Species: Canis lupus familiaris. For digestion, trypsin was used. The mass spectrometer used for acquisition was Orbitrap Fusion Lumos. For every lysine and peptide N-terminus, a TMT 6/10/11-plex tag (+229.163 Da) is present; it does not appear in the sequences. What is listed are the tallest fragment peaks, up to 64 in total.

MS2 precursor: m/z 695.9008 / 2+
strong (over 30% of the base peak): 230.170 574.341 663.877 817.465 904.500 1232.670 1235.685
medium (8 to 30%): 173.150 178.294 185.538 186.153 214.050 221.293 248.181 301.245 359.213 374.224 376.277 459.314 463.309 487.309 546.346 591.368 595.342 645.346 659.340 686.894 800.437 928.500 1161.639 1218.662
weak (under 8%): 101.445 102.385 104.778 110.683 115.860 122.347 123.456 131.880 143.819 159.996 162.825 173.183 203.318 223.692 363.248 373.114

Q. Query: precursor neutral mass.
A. 1389.787 Da = 2 × (m/z − 1.00728).

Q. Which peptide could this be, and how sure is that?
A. SGLSPEQSK, probability 99%

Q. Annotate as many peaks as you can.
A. [(230.170, "cleaved tag"), (374.224, "b2"), (376.277, "y1"), (459.314, "a3"), (463.309, "y2"), (487.309, "b3"), (546.346, "a4"), (574.341, "b4"), (591.368, "y3"), (686.894, "p-H2O^2"), (800.437, "b6"), (817.465, "y5"), (904.500, "y6"), (928.500, "b7")]

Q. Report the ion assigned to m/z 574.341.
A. The ion b4 gives the peak at m/z 574.341; it corresponds to the first 4 residues (SGLS), charge 1+.

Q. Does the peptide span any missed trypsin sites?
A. None.

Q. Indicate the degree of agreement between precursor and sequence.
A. Calculated m/z 695.9007 implies an error of +0.1 ppm.

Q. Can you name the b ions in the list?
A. b2, b3, b4, b6 and b7.